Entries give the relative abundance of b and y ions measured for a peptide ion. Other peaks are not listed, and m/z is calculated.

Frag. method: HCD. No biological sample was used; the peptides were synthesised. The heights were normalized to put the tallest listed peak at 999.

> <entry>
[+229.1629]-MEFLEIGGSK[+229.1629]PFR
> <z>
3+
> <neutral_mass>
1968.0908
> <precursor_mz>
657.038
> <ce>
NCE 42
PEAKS
  175.119 909 y1
  322.187 50 y2
  361.211 529 b1
  388.753 80 y4²⁺
  419.240 539 y3
  432.269 60 y5²⁺
  460.779 90 y6²⁺
  489.290 190 y7²⁺
  490.253 999 b2
  545.832 589 y8²⁺
  610.353 140 y9²⁺
  637.322 989 b3
  666.896 100 y10²⁺
  740.430 130 y11²⁺
  750.406 569 b4
  775.936 90 b10²⁺
  804.951 130 y12²⁺
  863.530 40 y5
  879.448 639 b5
  897.997 100 b12²⁺
  920.552 80 y6
  977.573 430 y7
  992.532 70 b6
  1049.554 40 b7
  1090.657 200 y8
  1106.575 30 b8
  1193.607 30 b9
  1219.700 170 y9
  1332.784 90 y10
  1479.852 30 y11
  1608.895 10 y12
$$$$

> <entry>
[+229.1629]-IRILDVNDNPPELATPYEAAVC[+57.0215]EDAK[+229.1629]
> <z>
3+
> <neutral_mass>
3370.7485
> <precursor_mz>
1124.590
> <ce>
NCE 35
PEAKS
  343.254 50 b1
  376.276 330 y1
  420.779 150 b5²⁺
  426.210 30 y5²⁺
  447.313 739 y2
  499.355 50 b2
  527.335 70 b7²⁺
  562.340 260 y3
  584.848 669 b8²⁺
  641.869 769 b9²⁺
  690.396 420 b10²⁺
  691.382 300 y4
  725.523 70 b4
  738.922 50 b11²⁺
  741.361 50 y11²⁺
  803.444 599 b12²⁺
  840.550 350 b5
  851.413 819 y5
  859.986 330 b13²⁺
  895.504 270 b14²⁺
  939.619 70 b6
  946.028 150 b15²⁺
  950.481 470 y6
  1021.519 410 y7
  1045.519 130 y17²⁺
  1053.662 70 b7
  1076.086 30 b17²⁺
  1092.556 440 y8
  1140.607 70 b18²⁺
  1168.689 769 b8
  1176.126 30 b19²⁺
  1221.598 200 y9
  1282.732 999 b9
  1379.784 30 b10
  1384.662 90 y10
  1481.714 639 y11
  1605.880 70 b12
  1718.964 30 b13
  1766.883 30 y14
  1790.001 30 b14
  1891.049 40 b15
$$$$

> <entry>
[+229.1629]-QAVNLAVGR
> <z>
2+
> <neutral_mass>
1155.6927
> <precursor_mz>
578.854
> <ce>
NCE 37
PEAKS
  175.119 430 y1
  232.140 100 y2
  331.209 80 y3
  358.229 350 b1
  402.246 100 y4
  429.266 320 b2
  515.330 100 y5
  528.334 310 b3
  629.373 180 y6
  642.377 999 b4
  728.441 240 y7
  755.461 539 b5
  799.478 589 y8
  826.498 709 b6
  925.567 130 b7
$$$$

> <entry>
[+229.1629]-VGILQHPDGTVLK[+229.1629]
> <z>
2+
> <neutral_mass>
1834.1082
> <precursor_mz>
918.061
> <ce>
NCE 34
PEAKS
  329.239 160 b1
  376.276 330 y1
  386.260 130 b2
  489.360 200 y2
  499.344 380 b3
  548.322 60 y8²⁺
  588.428 70 y3
  612.428 310 b4
  668.893 30 y10²⁺
  689.476 30 y4
  730.427 30 b12²⁺
  740.487 619 b5
  746.497 460 y5
  753.946 90 y12²⁺
  861.524 80 y6
  877.546 509 b6
  958.577 999 y7
  1089.625 190 b8
  1095.636 210 y8
  1223.695 60 y9
  1336.779 100 y10
  1346.763 50 b11
  1459.847 50 b12
  1506.884 40 y12
$$$$

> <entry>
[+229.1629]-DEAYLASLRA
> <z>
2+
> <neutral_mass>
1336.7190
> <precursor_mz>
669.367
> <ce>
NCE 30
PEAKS
  246.156 60 y2
  345.197 549 b1
  359.240 70 y3
  474.240 470 b2
  517.309 160 y5
  545.277 290 b3
  624.843 999 b9²⁺
  630.393 170 y6
  708.340 609 b4
  793.457 230 y7
  821.424 390 b5
  864.494 340 y8
  892.461 380 b6
  979.493 230 b7
  993.536 290 y9
  1092.578 60 b8
$$$$

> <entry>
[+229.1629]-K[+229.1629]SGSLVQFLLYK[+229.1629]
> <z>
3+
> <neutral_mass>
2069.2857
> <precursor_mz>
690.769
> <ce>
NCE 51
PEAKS
  294.218 40 b1²⁺
  337.734 60 b2²⁺
  366.244 250 b3²⁺
  376.276 480 y1
  409.760 999 b4²⁺
  466.302 519 b5²⁺
  515.837 250 b6²⁺
  539.339 420 y2
  579.866 170 b7²⁺
  587.428 140 b1
  652.423 170 y3
  674.460 50 b2
  731.482 70 b3
  765.507 50 y4
  818.514 230 b4
  912.576 10 y5
  931.598 130 b5
  1030.666 60 b6
  1158.725 30 b7
$$$$

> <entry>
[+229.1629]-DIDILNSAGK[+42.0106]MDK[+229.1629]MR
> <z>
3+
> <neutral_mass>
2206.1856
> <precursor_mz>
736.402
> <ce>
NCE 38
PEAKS
  175.119 330 y1
  306.159 50 y2
  332.212 699 y3²⁺
  345.197 480 b1
  389.726 40 y4²⁺
  455.246 20 y5²⁺
  458.281 160 b2
  540.299 30 y6²⁺
  568.810 60 y7²⁺
  573.308 999 b3
  604.328 120 y8²⁺
  647.844 90 y9²⁺
  663.417 180 y3
  686.392 569 b4
  704.866 120 y10²⁺
  761.408 180 y11²⁺
  778.444 50 y4
  799.476 290 b5
  817.950 170 y12²⁺
  875.463 70 y13²⁺
  909.485 100 y5
  913.519 130 b6
  932.005 90 y14²⁺
  951.524 30 b13²⁺
  1000.551 40 b7
  1017.044 100 b14²⁺
  1071.588 30 b8
  1079.590 30 y6
  1128.610 50 b9
  1136.612 110 y7
  1207.649 60 y8
  1294.681 70 y9
  1298.715 20 b10
  1408.724 70 y10
  1521.808 40 y11
  1544.783 40 b12
$$$$

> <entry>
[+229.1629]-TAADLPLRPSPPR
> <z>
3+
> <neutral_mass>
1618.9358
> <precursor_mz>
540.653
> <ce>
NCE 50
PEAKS
  175.119 260 y1
  272.172 60 y2
  331.218 140 b1
  355.209 10 y6²⁺
  369.224 150 y3
  402.255 200 b2
  456.257 70 y4
  460.277 40 y8²⁺
  473.292 180 b3
  516.819 80 y9²⁺
  534.324 50 b8²⁺
  553.309 360 y5
  588.319 999 b4
  626.367 10 b10²⁺
  701.403 150 b5
  798.456 10 b6
$$$$

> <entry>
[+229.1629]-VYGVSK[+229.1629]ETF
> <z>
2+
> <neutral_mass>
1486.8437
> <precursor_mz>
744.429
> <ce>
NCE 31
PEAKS
  329.239 609 b1
  492.302 250 b2
  546.845 160 b6²⁺
  549.323 150 b3
  580.313 20 y8²⁺
  611.366 490 b7²⁺
  648.392 280 b4
  661.890 420 b8²⁺
  735.424 420 b5
  753.434 120 y4
  840.466 390 y5
  939.535 100 y6
  996.556 480 y7
  1159.620 999 y8
$$$$

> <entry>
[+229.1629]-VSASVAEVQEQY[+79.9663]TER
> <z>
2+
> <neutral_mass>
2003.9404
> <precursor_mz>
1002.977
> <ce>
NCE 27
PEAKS
  175.119 539 y1
  304.162 70 y2
  329.239 999 b1
  405.209 100 y3
  416.271 350 b2
  487.308 500 b3
  574.340 350 b4
  648.239 100 y4
  673.408 609 b5
  744.445 330 b6
  776.297 320 y5
  873.488 609 b7
  905.340 80 y6
  972.556 440 b8
  1033.399 190 y7
  1100.615 250 b9
  1132.467 340 y8
  1229.657 280 b10
  1261.510 150 y9
  1332.547 380 y10
  1431.615 100 y11
  1518.647 180 y12
  1589.684 70 y13
  1676.716 280 y14
  1830.836 130 b14
$$$$

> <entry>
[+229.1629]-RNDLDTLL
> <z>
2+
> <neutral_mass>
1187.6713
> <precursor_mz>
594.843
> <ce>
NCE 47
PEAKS
  132.102 61 y1
  245.186 37 y2
  364.716 85 b4²⁺
  422.230 999 b5²⁺
  472.754 24 b6²⁺
  500.314 24 b2
  615.341 171 b3
  728.425 37 b4
  843.452 268 b5
  944.500 12 b6
$$$$